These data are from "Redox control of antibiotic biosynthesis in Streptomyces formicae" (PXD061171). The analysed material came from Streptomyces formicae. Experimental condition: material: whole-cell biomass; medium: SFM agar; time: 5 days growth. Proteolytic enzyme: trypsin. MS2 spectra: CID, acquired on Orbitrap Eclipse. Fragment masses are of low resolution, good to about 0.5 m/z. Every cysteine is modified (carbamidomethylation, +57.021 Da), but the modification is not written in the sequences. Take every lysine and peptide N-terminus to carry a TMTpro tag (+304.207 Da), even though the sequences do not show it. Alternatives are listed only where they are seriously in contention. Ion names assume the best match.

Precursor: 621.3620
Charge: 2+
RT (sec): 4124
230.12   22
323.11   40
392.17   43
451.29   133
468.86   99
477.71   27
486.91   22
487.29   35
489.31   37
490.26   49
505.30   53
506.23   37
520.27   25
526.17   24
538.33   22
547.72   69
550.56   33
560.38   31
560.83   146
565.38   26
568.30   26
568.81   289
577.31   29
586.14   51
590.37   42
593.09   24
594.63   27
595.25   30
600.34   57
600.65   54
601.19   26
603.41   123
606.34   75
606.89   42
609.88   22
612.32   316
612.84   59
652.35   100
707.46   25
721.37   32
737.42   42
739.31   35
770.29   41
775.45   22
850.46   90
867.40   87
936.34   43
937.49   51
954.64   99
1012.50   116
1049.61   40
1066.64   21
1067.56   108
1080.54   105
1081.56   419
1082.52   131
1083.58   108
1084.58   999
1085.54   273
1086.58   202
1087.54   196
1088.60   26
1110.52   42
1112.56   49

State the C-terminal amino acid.
R (arginine).

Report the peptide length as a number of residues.
It contains 8 residues.

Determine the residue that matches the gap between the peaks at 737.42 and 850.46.
The two peaks differ by 113.04; this matches leucine or isoleucine (L/I), residue mass 113.08.

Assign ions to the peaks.
y5 = 590.37, y6 = 737.42, y7 = 850.46, b1 = 392.17, b2 = 505.30, b3 = 652.35, b4 = 739.31, b5 = 867.40, b6 = 954.64, b7 = 1067.56, b2-H2O = 487.29, b4-H2O = 721.37, b6-NH3 = 937.49, b7-H2O = 1049.61, precursor-H2O^2 = 612.32

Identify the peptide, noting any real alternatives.
SLFSQSLR 99%

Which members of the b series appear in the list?
b1, b2, b3, b4, b5, b6 and b7.

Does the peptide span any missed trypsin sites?
No missed cleavages.

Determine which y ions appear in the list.
y5, y6 and y7.